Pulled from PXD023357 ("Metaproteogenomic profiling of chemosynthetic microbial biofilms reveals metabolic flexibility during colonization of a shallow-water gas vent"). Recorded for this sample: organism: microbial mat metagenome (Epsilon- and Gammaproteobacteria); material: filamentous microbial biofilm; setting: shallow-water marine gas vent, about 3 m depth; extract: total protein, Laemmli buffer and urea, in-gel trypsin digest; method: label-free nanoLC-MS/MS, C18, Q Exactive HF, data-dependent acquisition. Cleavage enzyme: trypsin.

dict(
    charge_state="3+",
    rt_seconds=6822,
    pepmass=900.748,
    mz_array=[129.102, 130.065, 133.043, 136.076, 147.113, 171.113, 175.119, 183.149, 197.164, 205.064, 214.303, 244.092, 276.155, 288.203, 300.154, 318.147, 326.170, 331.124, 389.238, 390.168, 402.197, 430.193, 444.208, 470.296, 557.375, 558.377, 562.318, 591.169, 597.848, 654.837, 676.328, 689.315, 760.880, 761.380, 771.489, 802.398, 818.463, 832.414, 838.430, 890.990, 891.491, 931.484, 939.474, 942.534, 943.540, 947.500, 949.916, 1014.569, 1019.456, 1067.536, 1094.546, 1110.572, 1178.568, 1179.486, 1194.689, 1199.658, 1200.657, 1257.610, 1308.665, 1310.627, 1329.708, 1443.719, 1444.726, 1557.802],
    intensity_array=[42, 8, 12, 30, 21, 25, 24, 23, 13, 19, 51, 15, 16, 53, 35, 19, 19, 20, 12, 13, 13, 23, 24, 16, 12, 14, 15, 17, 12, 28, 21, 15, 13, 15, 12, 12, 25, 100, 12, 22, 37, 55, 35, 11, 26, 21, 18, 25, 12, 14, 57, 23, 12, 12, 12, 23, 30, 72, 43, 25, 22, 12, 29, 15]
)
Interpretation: LGELEM[Oxidation]IC[Carbamidomethyl]ADEDPTYESDVKIEK [confident, 99%]
Chemical formula: C114H182N26O45S2 | Share of listed intensity explained: 27% | Stretches of unproven order: L1-G2, L4-M6, C8-D12, P13-T14, S17-K20
Annotation:
147.11  y1
276.16  y2
389.24  y3
818.46  y7
947.50  y8
1110.57  y9
1308.67  y11
654.84  y11++
949.92  y16++
171.11  b2
300.15  b3
689.32  b6
802.40  b7
129.10  y1-H2O
390.17  internal LEM[Oxidation]
470.30  internal VKIE
133.04  immonium C(cam)
136.08  immonium Y